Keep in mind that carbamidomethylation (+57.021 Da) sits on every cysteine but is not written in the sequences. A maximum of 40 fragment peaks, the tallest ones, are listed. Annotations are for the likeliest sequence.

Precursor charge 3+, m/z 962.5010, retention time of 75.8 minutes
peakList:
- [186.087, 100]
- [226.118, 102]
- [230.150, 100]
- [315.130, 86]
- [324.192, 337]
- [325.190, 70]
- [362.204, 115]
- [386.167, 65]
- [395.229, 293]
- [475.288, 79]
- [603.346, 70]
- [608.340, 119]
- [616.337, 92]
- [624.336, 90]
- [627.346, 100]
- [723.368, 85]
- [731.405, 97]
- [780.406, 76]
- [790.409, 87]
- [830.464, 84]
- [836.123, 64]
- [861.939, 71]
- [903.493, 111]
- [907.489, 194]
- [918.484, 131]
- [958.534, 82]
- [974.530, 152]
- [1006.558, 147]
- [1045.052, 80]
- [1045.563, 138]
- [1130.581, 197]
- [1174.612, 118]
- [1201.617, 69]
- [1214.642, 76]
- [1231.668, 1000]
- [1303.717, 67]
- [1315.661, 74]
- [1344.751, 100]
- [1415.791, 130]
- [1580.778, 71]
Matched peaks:
362.20  y3 +SQK
475.29  y4 +L
603.35  y5 +Q
731.41  y6 +Q
958.53  y8 +QV
1130.58  y10 +GD
1201.62  y11 +A
1315.66  y12 +N
324.19  b3 +[-17.0265]-QVI
395.23  b4 +A
Sequences that fit:
1. [-17.0265]-QVIALNNCLLALYTNAGDQVQQLSQK (high, 90%)
Mods: cyclisation to pyroglutamate on the N-terminus; Elemental formula: C125H205N35O41S; Precursor error: +2.0 ppm; Backbone bonds with an ion: 10 of 25; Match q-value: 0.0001; From protein: Signal recognition particle subunit SRP72 (Srp72, Q5BHY9); Protein positions: 297-322; Observed mass: 2884.481 Da; Order not shown by the fragments: Q1-I3, L5-T14, G17-D18, Q19-V20, S24-K26
Another precursor seems to contribute: GQEAKLYLAAEKQEYIVATVTKAIPQVALDLNFSK, 4+, precursor 963.28. Ions: b2 186.09, b3 315.13, b4 386.17, y5 608.34, b6 627.35, y6 723.37, b7 790.41, b8 903.49, y8 907.49, b9 974.53, y9 1006.56, b10 1045.56, b11 1174.61, y11 1231.67, y12 1344.75, y13 1415.79

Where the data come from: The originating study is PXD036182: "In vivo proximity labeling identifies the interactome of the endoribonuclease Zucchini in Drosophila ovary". Sample species: Drosophila melanogaster. Enzyme used for proteolysis: trypsin. The mass spectrometer used was Orbitrap Eclipse, with HCD as the fragmentation method.